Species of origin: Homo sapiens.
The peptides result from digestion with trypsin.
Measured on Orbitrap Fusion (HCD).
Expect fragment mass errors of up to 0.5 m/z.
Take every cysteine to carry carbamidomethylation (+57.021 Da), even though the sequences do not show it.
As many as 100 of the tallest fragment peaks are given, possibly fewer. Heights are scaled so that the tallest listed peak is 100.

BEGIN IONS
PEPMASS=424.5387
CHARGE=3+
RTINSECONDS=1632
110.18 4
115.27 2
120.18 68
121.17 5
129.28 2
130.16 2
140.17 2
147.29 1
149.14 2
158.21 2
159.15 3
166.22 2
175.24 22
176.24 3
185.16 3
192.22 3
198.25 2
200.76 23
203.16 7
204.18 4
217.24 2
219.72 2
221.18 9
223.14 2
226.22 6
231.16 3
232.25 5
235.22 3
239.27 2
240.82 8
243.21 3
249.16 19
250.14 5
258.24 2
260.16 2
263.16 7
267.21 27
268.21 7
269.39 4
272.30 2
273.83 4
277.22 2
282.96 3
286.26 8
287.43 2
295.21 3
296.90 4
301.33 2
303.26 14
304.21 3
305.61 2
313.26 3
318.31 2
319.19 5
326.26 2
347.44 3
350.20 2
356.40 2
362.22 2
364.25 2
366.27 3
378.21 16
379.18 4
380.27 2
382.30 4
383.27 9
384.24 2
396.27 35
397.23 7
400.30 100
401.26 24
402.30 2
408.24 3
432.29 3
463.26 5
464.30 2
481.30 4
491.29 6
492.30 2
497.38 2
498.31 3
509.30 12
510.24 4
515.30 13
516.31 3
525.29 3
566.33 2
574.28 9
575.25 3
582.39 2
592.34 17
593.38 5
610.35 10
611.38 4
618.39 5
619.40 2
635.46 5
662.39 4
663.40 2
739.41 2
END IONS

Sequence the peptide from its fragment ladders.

Given a precursor m/z of 424.5387 and a charge of 3+, the neutral mass equals 1270.594 Da.

Starting from water plus a proton (19.018), the y series reads from the C-terminus:
y1 175.24: +156.22 = R
y2 303.26: +128.02 = K/Q
y3 400.30: +97.04 = P
y4 515.30: +115.00 = D
y5 662.39: +147.09 = F
Last y -> MH+ (whole peptide): 609.21 = a stretch of undetermined residues

In the b series, reading runs from the N-terminus and begins at a proton (1.007):
b2 267.21: +266.20 = a mass that would fit E + H
b3 396.27: +129.06 = E
b4 509.30: +113.03 = L/I
b5 610.35: +101.05 = T

So far the sequence reads {266.20}ELTFDP(K/Q)R, with masses in place of the unread parts. L stands for leucine or isoleucine, which have the same mass.

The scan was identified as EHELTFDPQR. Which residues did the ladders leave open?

Gap 266.20 -> EH (266.102)
Peptide mass: 1270.594 Da (calculated).

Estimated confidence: 99%
Explained peaks:
mz,ion
175.24,y1
303.26,y2
400.30,y3
200.76,y3^2
515.30,y4
662.39,y5
267.21,b2
396.27,b3
509.30,b4
610.35,b5
383.27,y3-NH3
249.16,b2-H2O
378.21,b3-H2O
491.29,b4-H2O
592.34,b5-H2O
110.18,imm. H
120.18,imm. F
379.18,b3-H2O iso1
384.24,y3-NH3 iso1
397.23,b3 iso1
401.26,y3 iso1
492.30,b4-H2O iso1
510.24,b4 iso1
516.31,y4 iso1
593.38,b5-H2O iso1
611.38,b5 iso1
663.40,y5 iso1